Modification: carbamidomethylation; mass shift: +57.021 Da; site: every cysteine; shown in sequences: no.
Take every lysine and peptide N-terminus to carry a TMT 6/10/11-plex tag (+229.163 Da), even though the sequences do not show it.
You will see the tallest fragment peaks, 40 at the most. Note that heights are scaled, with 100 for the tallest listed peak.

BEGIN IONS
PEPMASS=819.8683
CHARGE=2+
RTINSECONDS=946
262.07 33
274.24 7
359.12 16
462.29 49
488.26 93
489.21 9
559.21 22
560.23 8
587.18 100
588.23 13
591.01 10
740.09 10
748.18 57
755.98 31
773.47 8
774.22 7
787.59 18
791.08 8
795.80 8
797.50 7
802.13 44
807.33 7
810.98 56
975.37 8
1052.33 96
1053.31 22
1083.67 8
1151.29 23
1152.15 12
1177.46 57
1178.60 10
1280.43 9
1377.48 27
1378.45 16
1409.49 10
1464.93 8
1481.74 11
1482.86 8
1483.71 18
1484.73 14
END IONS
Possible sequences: {"EEVPMCSDAESR": "high"}
Mods: only the fixed ones
Formula: C62[13C]4H108N17[15N]O26S2
Theoretical neutral mass: 1637.7228 Da
Precursor mass error: -0.5 ppm
Share of listed intensity explained: 70%
Backbone bonds with an ion: 6 of 11
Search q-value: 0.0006
Precursor neutral mass: 1637.722 Da
Order not fixed by the main ion series: P4-C6, S7-D8, A9-E10, S11-R12
Annotation:
- y_2, 262.07
- b_1, 359.12
- y_4, 462.29
- b_2, 488.26
- b_2 isotope, 489.21
- a_3 or y_5-H2O, 559.21
- b_3, 587.18
- b_3 isotope, 588.23
- b_5-H2O, 797.50
- y_7-NH3, 807.33
- precursor-H2O^2, 810.98
- b_6, 975.37
- y_9, 1052.33
- y_9 isotope, 1053.31
- y_10, 1151.29
- y_10 isotope, 1152.15
- b_8, 1177.46
- b_8 isotope, 1178.60
- y_11, 1280.43
- b_10, 1377.48
- b_10 isotope, 1378.45

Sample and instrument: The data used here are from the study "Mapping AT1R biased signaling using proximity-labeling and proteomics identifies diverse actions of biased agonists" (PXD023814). Taxon: Homo sapiens. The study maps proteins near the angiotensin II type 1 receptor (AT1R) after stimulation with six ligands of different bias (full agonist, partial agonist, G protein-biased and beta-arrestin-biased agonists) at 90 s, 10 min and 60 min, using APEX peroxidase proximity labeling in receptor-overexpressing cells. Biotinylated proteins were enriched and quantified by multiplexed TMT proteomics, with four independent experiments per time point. Experimental condition: material: cells (streptavidin-enriched proximity-labeled proteins); genotype: doxycycline-inducible AT1R-APEX overexpression; extract: biotin-streptavidin enrichment; method: TMT multiplexed labeling, Orbitrap. The sample was digested using trypsin. Fragmentation | CID. MS2 resolution: low (0.5 m/z tolerance).